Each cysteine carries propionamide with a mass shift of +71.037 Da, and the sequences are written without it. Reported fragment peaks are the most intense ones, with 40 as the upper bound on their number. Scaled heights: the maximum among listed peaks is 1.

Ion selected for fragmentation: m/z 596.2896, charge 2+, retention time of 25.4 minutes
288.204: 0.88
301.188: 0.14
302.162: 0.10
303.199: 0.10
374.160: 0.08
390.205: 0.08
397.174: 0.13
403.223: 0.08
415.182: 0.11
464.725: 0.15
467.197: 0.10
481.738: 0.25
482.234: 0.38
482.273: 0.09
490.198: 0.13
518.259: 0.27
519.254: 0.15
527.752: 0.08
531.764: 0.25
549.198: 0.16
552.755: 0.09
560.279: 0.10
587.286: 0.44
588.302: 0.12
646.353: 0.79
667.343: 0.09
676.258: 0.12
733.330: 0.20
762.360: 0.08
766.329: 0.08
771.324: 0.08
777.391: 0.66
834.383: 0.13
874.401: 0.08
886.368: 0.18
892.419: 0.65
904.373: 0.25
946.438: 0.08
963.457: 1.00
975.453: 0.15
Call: EVADMKDDLR
P(correct): 99%
Lower-ranked matches: n/a
Precursor mass error: +3.8 ppm; Share of listed intensity explained: 69%; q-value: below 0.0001; Precursor neutral mass: 1190.565 Da
Assigned peaks:
288.204 y_2
397.174 b_4-H2O
415.182 b_4
482.234 y_8 2+
490.198 DMKD internal
518.259 y_4
531.764 y_9 2+
587.286 precursor-H2O 2+
646.353 y_5
777.391 y_6
874.401 y_7-H2O
886.368 b_8-H2O
892.419 y_7
904.373 b_8
946.438 y_8-NH3
963.457 y_8

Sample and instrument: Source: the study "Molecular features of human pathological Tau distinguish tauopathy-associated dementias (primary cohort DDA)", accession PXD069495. The sample analysed here came from Homo sapiens. Sample conditions: material: cerebral cortex; clinical group: Alzheimer disease; extract: sarkosyl-insoluble fraction. Protease used: trypsin. Instrument: timsTOF Pro.